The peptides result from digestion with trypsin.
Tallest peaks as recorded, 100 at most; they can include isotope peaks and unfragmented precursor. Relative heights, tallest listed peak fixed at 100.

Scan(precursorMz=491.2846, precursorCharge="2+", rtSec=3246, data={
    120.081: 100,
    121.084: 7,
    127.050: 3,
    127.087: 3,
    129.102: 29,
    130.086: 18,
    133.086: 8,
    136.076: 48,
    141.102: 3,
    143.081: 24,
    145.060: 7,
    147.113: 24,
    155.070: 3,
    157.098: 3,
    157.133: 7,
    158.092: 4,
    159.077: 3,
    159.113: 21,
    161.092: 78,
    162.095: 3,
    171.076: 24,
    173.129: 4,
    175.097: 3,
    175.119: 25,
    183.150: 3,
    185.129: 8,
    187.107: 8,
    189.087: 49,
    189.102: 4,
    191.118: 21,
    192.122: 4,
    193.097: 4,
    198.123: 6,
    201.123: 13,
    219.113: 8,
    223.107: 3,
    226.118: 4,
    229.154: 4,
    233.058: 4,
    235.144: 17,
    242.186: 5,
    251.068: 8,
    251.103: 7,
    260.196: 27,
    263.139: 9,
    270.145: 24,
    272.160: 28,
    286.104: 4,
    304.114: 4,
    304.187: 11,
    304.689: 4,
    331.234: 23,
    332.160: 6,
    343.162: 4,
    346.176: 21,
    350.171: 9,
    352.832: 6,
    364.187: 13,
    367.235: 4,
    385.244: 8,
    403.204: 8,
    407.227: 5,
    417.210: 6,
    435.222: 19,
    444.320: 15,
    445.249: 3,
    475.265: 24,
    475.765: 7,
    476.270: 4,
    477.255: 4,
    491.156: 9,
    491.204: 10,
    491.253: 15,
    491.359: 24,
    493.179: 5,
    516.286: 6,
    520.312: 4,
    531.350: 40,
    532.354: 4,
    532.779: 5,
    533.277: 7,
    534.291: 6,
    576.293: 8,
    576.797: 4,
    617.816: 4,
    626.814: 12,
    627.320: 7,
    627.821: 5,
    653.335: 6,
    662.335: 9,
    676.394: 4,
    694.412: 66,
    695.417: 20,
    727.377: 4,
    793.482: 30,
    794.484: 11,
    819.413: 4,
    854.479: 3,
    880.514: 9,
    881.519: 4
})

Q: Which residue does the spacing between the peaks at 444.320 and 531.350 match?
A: Delta = 87.030; match: serine (S) (residue mass 87.032).

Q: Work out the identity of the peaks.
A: 147.113 = y1 +K | 260.196 = y2 +L | 331.234 = y3 +A | 444.320 = y4 +L | 531.350 = y5 +S | 694.412 = y6 +Y | 793.482 = y7 +V | 880.514 = y8 +S | 189.087 = b2 +TS | 129.102 = y1-18 | 130.086 = y1-17 | 242.186 = y2-18 | 171.076 = b2-18 | 270.145 = b3-18 | 161.092 = a2 | 157.133 = internal LA-28 | 159.113 = internal SV-28 | 173.129 = internal SL-28 | 185.129 = internal LA | 187.107 = internal SV | 201.123 = internal SL | 223.107 = internal YS-28 | 235.144 = internal VY-28 | 251.103 = internal YS | 263.139 = internal VY | 272.160 = internal SLA | 332.160 = internal SVY-18 | 346.176 = internal YSL-18 | 350.171 = internal SVY | 364.187 = internal YSL | 385.244 = internal SLAL | 435.222 = internal YSLA | 136.076 = Imm-Y | 162.095 = a2 isotope | 532.354 = y5 isotope | 695.417 = y6 isotope | 794.484 = y7 isotope | 881.519 = y8 isotope

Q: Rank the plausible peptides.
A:
1. TSVYSLALK (99%)

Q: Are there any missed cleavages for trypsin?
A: Missed cleavages: none.

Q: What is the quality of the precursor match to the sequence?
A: Against the calculated m/z of 491.2844, the error is +0.4 ppm.

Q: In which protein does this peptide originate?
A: Aminopeptidase (PTSG_02947, F2U3T3, Salpingoeca rosetta), residues 707 to 715.